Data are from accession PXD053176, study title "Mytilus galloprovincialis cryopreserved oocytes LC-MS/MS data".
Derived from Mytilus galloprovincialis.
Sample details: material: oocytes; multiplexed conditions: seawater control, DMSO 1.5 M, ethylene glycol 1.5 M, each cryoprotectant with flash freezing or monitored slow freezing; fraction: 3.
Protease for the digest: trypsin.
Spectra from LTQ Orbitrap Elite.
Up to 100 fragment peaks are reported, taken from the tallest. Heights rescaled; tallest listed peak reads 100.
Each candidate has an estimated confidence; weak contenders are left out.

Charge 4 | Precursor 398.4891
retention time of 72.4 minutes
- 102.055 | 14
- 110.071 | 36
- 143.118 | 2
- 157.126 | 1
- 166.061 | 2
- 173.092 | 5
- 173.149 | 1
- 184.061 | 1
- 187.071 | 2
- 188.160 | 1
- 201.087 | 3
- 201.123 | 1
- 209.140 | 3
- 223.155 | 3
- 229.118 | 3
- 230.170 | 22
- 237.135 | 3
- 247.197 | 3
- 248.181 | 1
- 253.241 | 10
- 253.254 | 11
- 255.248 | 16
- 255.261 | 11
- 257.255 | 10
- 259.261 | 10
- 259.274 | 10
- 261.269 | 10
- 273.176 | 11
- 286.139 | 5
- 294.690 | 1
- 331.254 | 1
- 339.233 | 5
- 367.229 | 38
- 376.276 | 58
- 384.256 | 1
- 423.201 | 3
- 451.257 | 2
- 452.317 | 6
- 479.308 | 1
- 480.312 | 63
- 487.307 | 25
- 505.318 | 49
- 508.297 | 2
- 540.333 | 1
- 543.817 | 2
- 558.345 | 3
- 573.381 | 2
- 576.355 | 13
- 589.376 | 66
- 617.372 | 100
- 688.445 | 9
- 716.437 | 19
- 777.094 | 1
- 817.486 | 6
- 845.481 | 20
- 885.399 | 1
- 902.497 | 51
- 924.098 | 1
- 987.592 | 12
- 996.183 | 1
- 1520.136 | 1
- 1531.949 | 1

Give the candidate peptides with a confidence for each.
1) (tmt)-HIHVEGIAEK(tmt), near certain

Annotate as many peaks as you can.
Imm-E 102.06 | Imm-H 110.07 | internal AE-CO 173.09 | internal EG 187.07 | internal AE 201.09 | internal VE-CO 201.12 | internal HV-CO 209.14 | internal VE 229.12 | whole tag 230.17 | internal HV 237.14 | internal VEG 286.14 | a1 339.23 | b1 367.23 | y1 376.28 | internal HVEG 423.20 | a2 452.32 | b2 480.31 | y2-H2O 487.31 | y2 505.32 | b7^2+ 508.30 | b8^2+ 543.82 | y3-H2O 558.35 | y3 576.36 | a3 589.38 | b3 617.37 | a4 688.45 | b4 716.44 | a5 817.49 | b5 845.48 | b6 902.50

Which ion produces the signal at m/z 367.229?
It is b1 at m/z 367.229: the first residue (H), charge 1+.

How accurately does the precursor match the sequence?
The computed m/z is 398.4897; the error is therefore -1.4 ppm.

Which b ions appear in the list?
b1, b2, b3, b4, b5, b6, b7 and b8.